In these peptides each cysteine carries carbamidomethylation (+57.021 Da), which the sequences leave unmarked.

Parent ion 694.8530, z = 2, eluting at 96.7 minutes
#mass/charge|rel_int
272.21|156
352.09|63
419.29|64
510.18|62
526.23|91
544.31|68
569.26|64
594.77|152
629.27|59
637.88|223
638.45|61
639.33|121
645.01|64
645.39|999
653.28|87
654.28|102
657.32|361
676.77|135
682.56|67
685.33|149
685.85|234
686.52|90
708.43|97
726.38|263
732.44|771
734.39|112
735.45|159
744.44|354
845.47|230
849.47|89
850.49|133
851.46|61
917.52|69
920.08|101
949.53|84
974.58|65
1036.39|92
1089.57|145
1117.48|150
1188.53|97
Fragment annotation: 419.29 is y3 | 645.39 is y5 | 732.44 is y6 | 845.47 is y7 | 974.58 is y8 | 1089.57 is y9 | 1188.53 is y10 | 594.77 is y10^2+ | 544.31 is b5 | 657.32 is b6 | 744.44 is b7 | 1117.48 is b10 | 526.23 is b5-18 | 639.33 is b6-18 | 726.38 is b7-18 | 272.21 is y2 or a3 | 685.85 is p-18^2+
Best match: SIVDELSPEFPR
Confidence in the match: almost certain
Also possible: none
Molecular formula: C62H97N15O21
Theoretical neutral mass: 1387.6983 Da
Error: -5.0 ppm
Species: Prymnesium parvum
Observed mass: 1387.691 Da
Residues the ladder does not order: S1-I2, P8-E9, P11-R12

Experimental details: Species sampled: Prymnesium parvum. Sample details: strain: 12B1; material: lyophilized cell pellet; extract: tryptic peptides (urea/SDS lysate). The peptides come from proteins digested with trypsin. Measured on Orbitrap Fusion (CID). Fragment m/z values are accurate only to about 0.5.